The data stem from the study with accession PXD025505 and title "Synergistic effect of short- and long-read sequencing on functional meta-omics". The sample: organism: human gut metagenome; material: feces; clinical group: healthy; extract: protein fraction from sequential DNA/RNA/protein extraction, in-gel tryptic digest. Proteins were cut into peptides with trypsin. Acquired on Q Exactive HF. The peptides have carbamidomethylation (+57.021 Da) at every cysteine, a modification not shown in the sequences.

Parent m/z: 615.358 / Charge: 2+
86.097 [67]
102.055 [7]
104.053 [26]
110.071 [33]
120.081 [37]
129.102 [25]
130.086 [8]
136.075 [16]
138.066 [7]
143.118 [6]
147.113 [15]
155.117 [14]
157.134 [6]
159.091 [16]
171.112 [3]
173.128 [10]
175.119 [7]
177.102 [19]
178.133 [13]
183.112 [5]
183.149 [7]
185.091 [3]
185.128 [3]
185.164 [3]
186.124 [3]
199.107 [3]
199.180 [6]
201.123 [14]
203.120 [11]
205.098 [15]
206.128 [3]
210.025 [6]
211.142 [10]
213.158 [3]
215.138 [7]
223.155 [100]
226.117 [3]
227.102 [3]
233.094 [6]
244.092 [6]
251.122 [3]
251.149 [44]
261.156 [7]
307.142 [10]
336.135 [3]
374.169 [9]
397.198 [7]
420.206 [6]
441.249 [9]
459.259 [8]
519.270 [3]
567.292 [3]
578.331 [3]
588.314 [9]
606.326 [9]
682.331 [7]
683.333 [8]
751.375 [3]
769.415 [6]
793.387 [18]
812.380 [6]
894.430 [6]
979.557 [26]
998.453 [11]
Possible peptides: {"HIPIFTFINK": 0.90}
Calculated mass: 1228.6968 Da
Cleavages seen: 4 of 9
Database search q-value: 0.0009
Precursor neutral mass: 1228.701 Da
Interpreted peaks: 86.10: imm. L/I; 110.07: imm. H; 120.08: imm. F; 129.10: y1-H2O; 130.09: y1-NH3; 147.11: y1; 183.15: int(IP-CO); 211.14: int(IP); 223.16: a2; 251.15: b2; 261.16: y2; 459.26: int(PIFT); 606.33: int(PIFTF); 769.42: y6; 979.56: y8